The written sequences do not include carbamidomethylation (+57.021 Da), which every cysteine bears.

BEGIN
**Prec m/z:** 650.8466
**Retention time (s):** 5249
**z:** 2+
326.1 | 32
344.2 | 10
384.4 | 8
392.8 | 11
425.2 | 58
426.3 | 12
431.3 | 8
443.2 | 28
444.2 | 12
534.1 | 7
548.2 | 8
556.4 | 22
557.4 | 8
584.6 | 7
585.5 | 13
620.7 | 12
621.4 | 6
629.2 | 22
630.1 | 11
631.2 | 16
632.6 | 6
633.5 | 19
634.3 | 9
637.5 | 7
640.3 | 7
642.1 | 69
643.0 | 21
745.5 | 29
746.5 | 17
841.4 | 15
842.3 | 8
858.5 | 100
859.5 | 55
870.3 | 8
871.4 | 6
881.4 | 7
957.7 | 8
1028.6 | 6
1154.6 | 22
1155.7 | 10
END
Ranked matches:
1) [+43.0058]-AQTVINEANGLK	0.85
Modifications: carbamylation on the N-terminus; Molecular formula: C54H93N17O20; Backbone bonds with an ion: 6 of 11; Species: Bacillus subtilis; Measured neutral mass: 1299.679 Da
Peak annotations:
431.3,y4
631.2,y6 +EA
745.5,y7 +N
858.5,y8 +I
957.7,y9 +V
344.2,b3 +[+43.0058]-AQT
443.2,b4 +V
556.4,b5 +I
1154.6,b11
841.4,y8-NH3
326.1,b3-H2O
425.2,b4-H2O
642.1,precursor-H2O^2
557.4,b5 iso1
746.5,y7 iso1
842.3,y8-NH3 iso1
859.5,y8 iso1
1155.7,b11 iso1

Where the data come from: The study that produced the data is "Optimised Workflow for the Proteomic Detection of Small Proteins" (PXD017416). Taxon: Bacillus subtilis subsp. subtilis str. 168. Conditions of this sample: strain: 168 trp+; material: cells; extract: Lys-C digest; method: LTQ Orbitrap Elite, CID. Precursors were fragmented using CID. Fragments were measured at unit resolution, so match them within 0.5 m/z.